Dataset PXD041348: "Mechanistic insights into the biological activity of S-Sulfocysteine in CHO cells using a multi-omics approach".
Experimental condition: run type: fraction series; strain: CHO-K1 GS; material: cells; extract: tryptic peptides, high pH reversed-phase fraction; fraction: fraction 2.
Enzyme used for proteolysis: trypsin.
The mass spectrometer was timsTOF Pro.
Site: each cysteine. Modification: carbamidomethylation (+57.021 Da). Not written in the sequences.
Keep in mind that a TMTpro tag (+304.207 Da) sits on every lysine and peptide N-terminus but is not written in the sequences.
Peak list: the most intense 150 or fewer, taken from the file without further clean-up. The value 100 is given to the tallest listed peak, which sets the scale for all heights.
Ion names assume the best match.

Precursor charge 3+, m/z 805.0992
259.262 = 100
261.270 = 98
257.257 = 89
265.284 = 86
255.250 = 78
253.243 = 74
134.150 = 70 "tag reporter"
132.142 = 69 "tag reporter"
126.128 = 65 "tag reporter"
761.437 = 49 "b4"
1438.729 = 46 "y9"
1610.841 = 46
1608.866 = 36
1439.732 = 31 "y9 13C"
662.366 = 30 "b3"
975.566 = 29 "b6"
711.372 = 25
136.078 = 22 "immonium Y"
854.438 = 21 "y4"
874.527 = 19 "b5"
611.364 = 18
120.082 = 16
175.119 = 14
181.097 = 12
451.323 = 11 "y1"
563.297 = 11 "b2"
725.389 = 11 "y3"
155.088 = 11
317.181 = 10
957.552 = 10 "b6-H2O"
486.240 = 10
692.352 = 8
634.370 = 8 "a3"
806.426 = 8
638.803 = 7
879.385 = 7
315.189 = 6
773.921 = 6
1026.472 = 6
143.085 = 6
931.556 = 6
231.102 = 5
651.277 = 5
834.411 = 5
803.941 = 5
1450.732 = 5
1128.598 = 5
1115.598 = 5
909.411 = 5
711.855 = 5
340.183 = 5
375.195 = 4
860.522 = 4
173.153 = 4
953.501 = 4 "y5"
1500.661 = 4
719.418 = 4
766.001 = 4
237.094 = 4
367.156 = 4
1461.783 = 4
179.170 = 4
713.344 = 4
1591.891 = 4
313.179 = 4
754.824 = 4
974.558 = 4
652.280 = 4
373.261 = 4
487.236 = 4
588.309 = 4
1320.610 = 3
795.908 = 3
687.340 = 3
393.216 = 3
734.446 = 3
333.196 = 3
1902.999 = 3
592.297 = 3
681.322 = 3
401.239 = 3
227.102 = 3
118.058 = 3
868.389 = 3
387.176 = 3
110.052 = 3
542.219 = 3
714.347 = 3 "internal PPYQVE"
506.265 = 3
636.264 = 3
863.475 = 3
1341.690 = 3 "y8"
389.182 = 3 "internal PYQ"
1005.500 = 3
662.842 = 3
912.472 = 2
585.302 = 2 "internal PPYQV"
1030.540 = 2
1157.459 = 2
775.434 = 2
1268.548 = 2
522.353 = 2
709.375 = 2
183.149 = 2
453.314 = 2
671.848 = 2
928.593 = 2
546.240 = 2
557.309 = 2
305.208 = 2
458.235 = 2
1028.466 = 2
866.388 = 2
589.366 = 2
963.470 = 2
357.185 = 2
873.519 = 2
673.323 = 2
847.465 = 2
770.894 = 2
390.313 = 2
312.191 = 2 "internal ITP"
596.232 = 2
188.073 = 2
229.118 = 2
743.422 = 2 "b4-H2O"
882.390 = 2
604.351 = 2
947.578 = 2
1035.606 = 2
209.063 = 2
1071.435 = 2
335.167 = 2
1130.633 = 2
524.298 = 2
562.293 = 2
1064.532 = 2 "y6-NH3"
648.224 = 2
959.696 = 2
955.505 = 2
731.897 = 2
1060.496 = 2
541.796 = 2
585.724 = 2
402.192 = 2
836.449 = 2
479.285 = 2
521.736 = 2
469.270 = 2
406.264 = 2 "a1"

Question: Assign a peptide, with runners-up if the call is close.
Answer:
* EEVVITPPYQVENCK (secure, 99%)